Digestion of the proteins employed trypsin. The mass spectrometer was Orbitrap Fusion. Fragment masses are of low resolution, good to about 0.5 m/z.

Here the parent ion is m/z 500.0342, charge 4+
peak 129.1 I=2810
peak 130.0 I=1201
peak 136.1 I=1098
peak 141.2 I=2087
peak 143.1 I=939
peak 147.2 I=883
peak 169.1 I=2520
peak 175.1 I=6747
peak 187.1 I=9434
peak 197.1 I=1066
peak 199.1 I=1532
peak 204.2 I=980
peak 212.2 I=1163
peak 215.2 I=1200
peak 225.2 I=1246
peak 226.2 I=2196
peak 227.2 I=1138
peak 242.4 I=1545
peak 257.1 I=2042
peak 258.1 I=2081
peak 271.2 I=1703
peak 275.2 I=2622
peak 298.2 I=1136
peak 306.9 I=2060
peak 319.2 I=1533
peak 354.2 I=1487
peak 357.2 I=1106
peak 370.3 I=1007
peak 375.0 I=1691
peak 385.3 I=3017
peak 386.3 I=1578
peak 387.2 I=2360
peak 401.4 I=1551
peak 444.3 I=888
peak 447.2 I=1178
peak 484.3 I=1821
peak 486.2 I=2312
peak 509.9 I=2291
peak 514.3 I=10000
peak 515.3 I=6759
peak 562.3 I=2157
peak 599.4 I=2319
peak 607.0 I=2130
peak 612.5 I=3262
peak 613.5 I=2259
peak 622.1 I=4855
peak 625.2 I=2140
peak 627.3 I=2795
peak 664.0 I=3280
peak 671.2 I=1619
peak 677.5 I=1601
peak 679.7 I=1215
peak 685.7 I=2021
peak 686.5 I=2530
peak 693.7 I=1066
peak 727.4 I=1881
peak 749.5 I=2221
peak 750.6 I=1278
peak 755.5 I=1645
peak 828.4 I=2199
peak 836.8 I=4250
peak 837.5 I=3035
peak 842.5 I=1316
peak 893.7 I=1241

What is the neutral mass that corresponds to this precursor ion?
Evaluating 4 × (m/z − 1.00728) gives 1996.108 Da.

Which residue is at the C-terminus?
R (arginine).

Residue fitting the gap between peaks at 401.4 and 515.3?
The two peaks differ by 113.9; this matches asparagine (N), residue mass 114.0.

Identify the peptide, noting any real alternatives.
REVEIQSHLRHPNILR, very strong

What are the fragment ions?
- 175.1: y(1)
- 271.2: y(2)-NH3
- 385.3: b(3)
- 401.4: y(3)
- 486.2: a(4)
- 509.9: y(8)++
- 514.3: b(4)
- 515.3: y(4)
- 599.4: a(5)
- 612.5: y(5)
- 622.1: y(10)++
- 625.2: b(10)++
- 627.3: b(5)
- 693.7: b(11)++
- 749.5: y(6)
- 750.6: y(6) 13C
- 755.5: b(6)
- 842.5: b(7)

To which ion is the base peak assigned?
The peak at m/z 514.3 is assigned to b(4), which represents the first 4 residues (REVE), charge 1+.